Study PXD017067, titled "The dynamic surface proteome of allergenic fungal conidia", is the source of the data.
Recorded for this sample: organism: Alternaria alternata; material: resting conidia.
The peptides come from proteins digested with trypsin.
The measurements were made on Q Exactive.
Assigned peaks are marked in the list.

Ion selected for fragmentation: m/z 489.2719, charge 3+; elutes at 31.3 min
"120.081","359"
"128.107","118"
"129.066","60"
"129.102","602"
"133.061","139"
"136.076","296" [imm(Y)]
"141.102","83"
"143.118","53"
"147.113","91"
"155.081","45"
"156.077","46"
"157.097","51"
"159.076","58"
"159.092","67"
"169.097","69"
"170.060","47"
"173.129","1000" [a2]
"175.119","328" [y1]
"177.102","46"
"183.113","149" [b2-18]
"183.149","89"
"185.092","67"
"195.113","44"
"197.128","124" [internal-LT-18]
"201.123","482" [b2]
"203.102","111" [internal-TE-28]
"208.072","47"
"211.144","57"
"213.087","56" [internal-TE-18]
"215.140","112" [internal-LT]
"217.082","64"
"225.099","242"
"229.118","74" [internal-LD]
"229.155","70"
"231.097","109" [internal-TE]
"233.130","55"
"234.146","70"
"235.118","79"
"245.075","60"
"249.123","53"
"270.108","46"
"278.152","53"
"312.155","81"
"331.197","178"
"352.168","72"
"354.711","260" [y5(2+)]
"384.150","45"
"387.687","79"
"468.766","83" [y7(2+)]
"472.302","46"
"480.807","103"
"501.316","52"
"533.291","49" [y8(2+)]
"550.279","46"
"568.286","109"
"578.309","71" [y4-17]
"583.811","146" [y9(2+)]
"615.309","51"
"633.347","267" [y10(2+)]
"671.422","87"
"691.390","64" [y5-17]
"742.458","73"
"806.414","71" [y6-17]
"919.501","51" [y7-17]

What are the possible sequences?
TVVTELDLTYRR - 99%

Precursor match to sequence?
The mass error is +0.2 ppm, as the calculated m/z is 489.2718.

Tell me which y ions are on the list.
y1, y5, y7, y8, y9 and y10.

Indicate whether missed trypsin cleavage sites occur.
Cleavage did not occur after R11; the total is 1.